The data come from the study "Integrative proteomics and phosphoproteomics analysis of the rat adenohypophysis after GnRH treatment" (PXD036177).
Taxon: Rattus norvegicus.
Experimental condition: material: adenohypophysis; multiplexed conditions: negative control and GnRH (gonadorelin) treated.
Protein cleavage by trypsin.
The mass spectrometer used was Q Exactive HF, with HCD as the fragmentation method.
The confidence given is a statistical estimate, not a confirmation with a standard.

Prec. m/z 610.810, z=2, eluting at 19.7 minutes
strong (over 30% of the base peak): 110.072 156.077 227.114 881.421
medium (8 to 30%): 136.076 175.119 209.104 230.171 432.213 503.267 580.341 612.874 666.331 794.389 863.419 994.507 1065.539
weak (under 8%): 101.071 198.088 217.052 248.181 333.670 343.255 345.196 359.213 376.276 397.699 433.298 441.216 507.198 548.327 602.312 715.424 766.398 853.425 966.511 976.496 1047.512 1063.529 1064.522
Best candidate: (+229.16)-DSAYQSIAH
Chance of being right: 0.99
Modifications: a TMT 6/10/11-plex tag on the N-terminus
Elemental formula: C50[13C]4H82N13[15N]O18
Bonds covered: 7 of 8
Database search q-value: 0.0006
From protein: Emerin (Emd, Q6PCU4)
Protein positions: 181-189
Observed mass: 1219.605 Da
Order not shown by the fragments: S2-A3
Fragment annotation:
101.071  immonium Q
110.072  immonium H
136.076  immonium Y
156.077  y1
209.104  y2-H2O
227.114  y2
230.171  cleaved tag
345.196  b1
503.267  b3
666.331  b4
766.398  a5
794.389  b5
853.425  a6
863.419  b6-H2O
881.421  b6
966.511  a7
976.496  b7-H2O
994.507  b7
1065.539  b8